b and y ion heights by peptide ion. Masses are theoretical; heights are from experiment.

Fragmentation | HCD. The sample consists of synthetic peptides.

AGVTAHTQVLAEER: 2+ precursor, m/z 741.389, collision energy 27
175.119 16 y1
228.134 10 b3
304.162 45 y2
329.182 16 b4
400.219 18 b5
433.204 11 y3
504.241 24 y4
537.278 46 b6
541.783 75 y9^2
577.302 29 y10^2
617.325 27 y5
627.826 64 y11^2
638.326 22 b7
677.360 12 y12^2
705.870 12 y13^2
716.394 21 y6
766.384 12 b8
844.452 42 y7
865.453 19 b9
945.500 100 y8
978.537 15 b10
1049.574 10 b11
1082.559 78 y9
1153.596 30 y10
1178.616 18 b12
1254.644 15 y11
1307.659 6 b13

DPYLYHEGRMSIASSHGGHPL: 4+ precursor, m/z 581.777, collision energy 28
132.102 32 y1
213.087 17 b2
229.155 79 y2
309.161 12 y6^2
376.150 31 b3
469.570 13 y14^3
480.257 11 y5
489.234 17 b4
558.271 44 y16^3
612.625 100 y17^3
650.320 60 y18^3
652.298 10 b5
699.318 29 b19^3
704.347 11 y7
704.674 45 y19^3
768.373 14 y15^2
836.902 15 y16^2
918.434 11 y17^2

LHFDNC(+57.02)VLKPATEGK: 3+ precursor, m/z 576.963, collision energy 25
147.113 3 y1
204.134 12 y2
251.150 35 b2
301.661 2 y6^2
333.177 1 y3
365.708 1 y7^2
394.163 2 b6^2
398.219 5 b3
434.225 1 y4
505.262 1 y5
513.246 2 b4
551.800 1 y10^2
602.314 25 y6
608.821 9 y11^2
627.289 1 b5
648.332 1 b11^2
666.335 12 y12^2
730.409 7 y7
739.869 100 y13^2
763.377 7 b13^2
787.319 5 b6
791.888 1 b14^2
808.398 4 y14^2
843.493 9 y8
886.388 7 b7
942.562 2 y9
999.472 8 b8
1127.567 1 b9

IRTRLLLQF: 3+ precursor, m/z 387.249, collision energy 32
166.086 94 y1
264.174 24 b4^2
320.716 27 b5^2
377.258 100 b6^2
433.800 87 b7^2
497.830 37 b8^2
640.425 3 b5
753.509 11 b6
866.593 5 b7

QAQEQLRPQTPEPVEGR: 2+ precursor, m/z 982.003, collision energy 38
175.119 32 y1
200.103 8 b2
232.140 74 y2
328.162 8 b3
361.183 7 y3
457.204 8 b4
540.283 9 b9^2
557.304 100 y5
753.905 22 y13^2
783.400 31 y7
854.448 22 b7
884.447 10 y8
951.501 19 b8
1109.559 79 y10
1406.702 24 b12

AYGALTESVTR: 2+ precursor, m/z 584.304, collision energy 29
175.119 5 y1
235.108 33 b2
276.167 6 y2
292.129 72 b3
346.682 1 y6^2
363.166 27 b4
375.235 4 y3
403.224 4 y7^2
438.743 1 y8^2
462.267 21 y4
467.254 1 y9^2
476.250 6 b5
548.785 5 y10^2
577.298 2 b6
591.310 29 y5
692.357 89 y6
706.341 1 b7
793.373 1 b8
805.441 59 y7
876.479 16 y8
933.500 100 y9
1096.563 1 y10

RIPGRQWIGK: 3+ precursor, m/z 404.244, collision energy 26
147.113 20 y1
204.134 25 y2
270.192 4 b2
290.688 6 b5^2
317.218 4 y3
354.717 8 b6^2
424.267 1 b4
447.756 49 b7^2
471.269 8 y8^2
503.298 3 y4
504.299 50 b8^2
527.811 2 y9^2
532.809 100 b9^2
580.368 1 b5
631.356 2 y5
894.506 1 b7
941.532 3 y8

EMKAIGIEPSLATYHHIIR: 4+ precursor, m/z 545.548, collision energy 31
175.119 20 y1
269.677 4 y4^2
280.161 11 y6^3
288.203 9 y2
338.206 8 y5^2
401.287 13 y3
419.738 4 y6^2
436.579 50 y11^3
460.222 3 b4
470.262 18 y7^2
505.780 35 y8^2
536.295 3 y14^3
538.346 28 y4
562.322 32 y9^2
573.307 3 b5
605.838 48 y10^2
630.328 16 b6
631.329 4 b17^3
654.365 100 y11^2
675.405 24 y5
718.886 3 y12^2
743.412 13 b7
838.468 16 y6
872.455 7 b8
939.516 22 y7
1010.553 15 y8

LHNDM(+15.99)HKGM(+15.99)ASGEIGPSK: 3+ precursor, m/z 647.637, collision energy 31
251.150 100 b2
251.155 100 y5^2
331.198 10 y3
365.193 8 b3
388.219 32 y4
480.220 7 b4
501.303 7 y5
720.803 10 b13^2
731.345 7 y14^2
764.314 7 b6
805.856 8 b15^2
845.880 54 y16^2
1049.493 23 y11

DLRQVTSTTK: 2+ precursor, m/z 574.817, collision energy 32
147.113 28 y1
229.118 2 b2
248.160 27 y2
306.677 1 b5^2
349.208 7 y3
357.201 4 b6^2
382.711 2 y7^2
385.219 5 b3
400.717 1 b7^2
436.240 7 y4
451.241 1 b8^2
460.762 7 y8^2
513.278 3 b4
517.304 100 y9^2
537.288 7 y5
612.346 9 b5
636.356 2 y6
713.394 8 b6
764.415 3 y7
800.426 8 b7
901.474 14 b8
920.516 16 y8
1002.521 11 b9

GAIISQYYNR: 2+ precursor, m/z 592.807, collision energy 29
129.066 1 b2
175.119 3 y1
242.150 47 b3
289.162 4 y2
355.234 5 b4
372.177 1 y5^2
415.693 1 y6^2
442.266 2 b5
452.225 9 y3
472.235 3 y7^2
528.777 1 y8^2
570.325 1 b6
615.289 18 y4
733.388 1 b7
743.347 18 y5
830.379 100 y6
896.451 1 b8
943.463 44 y7
1056.547 3 y8

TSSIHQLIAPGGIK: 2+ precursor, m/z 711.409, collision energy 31
147.113 35 y1
189.087 4 b2
260.197 5 y2
276.119 10 b3
317.218 4 y3
374.240 5 y4
389.203 3 b4
471.293 100 y5
517.311 68 y10^2
526.262 24 b5
542.330 41 y6
581.814 4 b12^2
617.369 12 y12^2
654.321 34 b6
655.414 27 y7
660.885 4 y13^2
767.405 29 b7
768.498 35 y8
880.489 30 b8
896.556 36 y9
951.526 36 b9
1033.615 38 y10
1162.621 6 b12

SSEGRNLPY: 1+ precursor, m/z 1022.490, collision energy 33
279.134 52 y2
392.218 9 y3
517.237 57 b5
631.279 53 b6
719.383 100 y6
744.363 49 b7
841.416 13 b8

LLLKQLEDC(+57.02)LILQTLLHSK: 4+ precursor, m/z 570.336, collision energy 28
147.113 5 y1
227.175 76 b2
234.145 14 y2
340.259 7 b3
349.713 6 y6^2
351.554 1 y9^3
371.204 24 y3
413.743 11 y7^2
419.773 4 b7^2
442.592 2 y11^3
468.354 2 b4
470.285 32 y8^2
477.287 1 b8^2
484.288 30 y4
526.827 25 y9^2
557.302 25 b9^2
583.369 20 y10^2
596.413 12 b5
597.372 23 y5
613.844 19 b10^2
647.028 19 y16^3
663.384 18 y11^2
670.386 10 b11^2
684.722 100 y17^3
698.420 70 y6
709.497 11 b6
720.898 34 y12^2
722.417 38 y18^3
785.419 16 y13^2
826.478 58 y7
838.540 8 b7
841.482 2 b14^2
841.961 14 y14^2
905.990 27 y15^2
939.562 65 y8
953.567 8 b8
954.566 4 b16^2
970.038 7 y16^2
1052.646 15 y9
1113.597 27 b9
1165.730 2 y10
1226.681 17 b10